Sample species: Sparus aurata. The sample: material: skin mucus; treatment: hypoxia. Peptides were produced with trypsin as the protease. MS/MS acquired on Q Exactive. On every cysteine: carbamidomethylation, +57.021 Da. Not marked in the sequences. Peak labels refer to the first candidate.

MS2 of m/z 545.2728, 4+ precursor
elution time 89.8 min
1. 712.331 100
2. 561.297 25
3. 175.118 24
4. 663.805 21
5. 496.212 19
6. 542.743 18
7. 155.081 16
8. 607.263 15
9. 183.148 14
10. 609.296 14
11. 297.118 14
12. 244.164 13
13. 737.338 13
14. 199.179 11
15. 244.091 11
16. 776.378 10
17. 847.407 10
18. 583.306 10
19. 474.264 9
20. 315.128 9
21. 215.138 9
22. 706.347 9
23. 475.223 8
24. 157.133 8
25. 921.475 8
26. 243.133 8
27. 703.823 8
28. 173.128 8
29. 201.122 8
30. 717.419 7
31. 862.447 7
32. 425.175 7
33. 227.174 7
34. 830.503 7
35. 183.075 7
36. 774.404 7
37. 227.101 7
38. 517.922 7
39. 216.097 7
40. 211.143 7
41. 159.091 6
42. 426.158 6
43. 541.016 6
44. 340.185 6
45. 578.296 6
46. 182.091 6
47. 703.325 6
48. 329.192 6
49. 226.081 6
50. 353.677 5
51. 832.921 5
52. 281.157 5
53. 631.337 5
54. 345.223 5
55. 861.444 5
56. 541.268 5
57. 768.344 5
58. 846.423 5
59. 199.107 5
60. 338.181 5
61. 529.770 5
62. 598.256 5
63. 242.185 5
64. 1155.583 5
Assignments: {"712.331": "y(11)^2", "175.118": "y(1)", "663.805": "y(10)^2", "496.212": "b(5)-H2O", "542.743": "y(8)^2", "607.263": "y(9)^2", "183.148": "int PL-CO", "609.296": "b(6)-H2O", "297.118": "b(3)-NH3", "244.091": "int NE", "776.378": "y(12)^2", "474.264": "b(9)-H2O^2", "315.128": "int ANE", "215.138": "int LE-CO", "475.223": "y(11)^3", "243.133": "int LE", "703.823": "y(11)-NH3^2", "425.175": "b(4)-H2O", "183.075": "b(2)-NH3", "517.922": "y(12)^3", "216.097": "int NE-CO", "211.143": "int PL", "426.158": "b(4)-NH3", "541.016": "precursor-NH3^4", "340.185": "int PLE", "182.091": "b(2)-H2O", "703.325": "y(11)-H2O^2", "226.081": "int NE-H2O", "832.921": "y(13)^2", "281.157": "y(4)^2", "541.268": "precursor-NH3^4 M+1", "598.256": "y(9)-H2O^2", "242.185": "int LK"}
Interpretation: QANEALKPLETFCDETRR (0.90)
Modifications: only the fixed ones; Chemical formula: C91H148N28O32S; Monoisotopic mass: 2177.0535 Da; Precursor mass error: +3.9 ppm; Share of listed intensity explained: 62%; Bond coverage: 8 of 17; Protein: Leucine--tRNA ligase, cytoplasmic (LARS1, A0A671UWT6); Position in protein: 552-569; Protein's organism: Sparus aurata